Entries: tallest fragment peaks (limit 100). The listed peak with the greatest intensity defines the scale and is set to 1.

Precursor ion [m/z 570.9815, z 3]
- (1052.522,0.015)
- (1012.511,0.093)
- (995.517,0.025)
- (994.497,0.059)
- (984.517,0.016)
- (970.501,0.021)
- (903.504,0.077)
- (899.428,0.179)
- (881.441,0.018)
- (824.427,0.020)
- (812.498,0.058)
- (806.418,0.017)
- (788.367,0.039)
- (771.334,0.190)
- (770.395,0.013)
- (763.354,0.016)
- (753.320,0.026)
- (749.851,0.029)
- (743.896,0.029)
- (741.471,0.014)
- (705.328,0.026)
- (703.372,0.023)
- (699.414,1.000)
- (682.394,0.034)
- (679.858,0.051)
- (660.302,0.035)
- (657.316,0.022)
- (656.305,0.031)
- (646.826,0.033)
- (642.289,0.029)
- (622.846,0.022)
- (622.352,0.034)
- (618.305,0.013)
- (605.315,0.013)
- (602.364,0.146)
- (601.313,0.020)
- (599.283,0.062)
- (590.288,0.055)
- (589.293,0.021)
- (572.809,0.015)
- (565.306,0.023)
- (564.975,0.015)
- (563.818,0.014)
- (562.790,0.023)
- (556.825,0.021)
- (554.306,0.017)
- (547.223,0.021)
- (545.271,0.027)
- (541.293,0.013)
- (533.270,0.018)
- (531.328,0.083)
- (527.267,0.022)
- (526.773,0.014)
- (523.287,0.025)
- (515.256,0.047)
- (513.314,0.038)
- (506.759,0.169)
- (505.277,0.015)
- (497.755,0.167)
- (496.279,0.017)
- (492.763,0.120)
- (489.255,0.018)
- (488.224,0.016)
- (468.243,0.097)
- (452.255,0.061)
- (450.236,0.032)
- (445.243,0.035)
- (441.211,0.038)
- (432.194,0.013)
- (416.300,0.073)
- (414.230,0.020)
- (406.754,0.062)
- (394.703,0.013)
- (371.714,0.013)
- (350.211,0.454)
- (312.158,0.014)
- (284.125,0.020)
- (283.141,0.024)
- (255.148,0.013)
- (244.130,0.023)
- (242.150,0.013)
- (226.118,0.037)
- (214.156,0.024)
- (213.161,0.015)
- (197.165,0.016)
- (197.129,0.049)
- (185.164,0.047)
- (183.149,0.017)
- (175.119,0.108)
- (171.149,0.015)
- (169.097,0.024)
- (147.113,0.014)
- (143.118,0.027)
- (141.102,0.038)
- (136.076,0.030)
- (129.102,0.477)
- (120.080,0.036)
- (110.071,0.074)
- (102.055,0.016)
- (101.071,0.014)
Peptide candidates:
1. [Gln->pyro-Glu]-QLKDMGDKLPADLKR | 0.50
2. [Gln->pyro-Glu]-QLKDMGDKIPADLKR | 0.50
I/L variants: identical fragment masses.
Observed mass: 1709.923 Da
Fragment matches under the best match:
175.119: y1+
416.300: y3+
531.328: y4+
602.364: y5+
699.414: y6+
350.211: y6++
812.498: y7+
406.754: y7++
556.825: y10++
622.352: y11++
679.858: y12++
743.896: y13++
468.243: b4+
599.283: b5+
656.305: b6+
771.334: b7+
899.428: b8+
1012.511: b9+
506.759: b9++
513.314: y4-H2O+
682.394: y6-NH3+
450.236: b4-H2O+
753.320: b7-H2O+
441.211: b8-H2O++
994.497: b9-H2O+
497.755: b9-H2O++
197.129: a2+
984.517: a9+
564.975: parent-H2O+++
565.306: parent-NH3+++
141.102: int(PA-CO)
169.097: int(PA)
244.130: int(KD)
284.125: int(PAD)
432.194: int(KDMG)
101.071: imm(Q)

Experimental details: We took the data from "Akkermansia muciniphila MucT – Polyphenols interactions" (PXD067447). Organism(s): Akkermansia muciniphila ATCC BAA-835. Proteolysis: trypsin. Instrument: Orbitrap Exploris 480; fragmentation: HCD.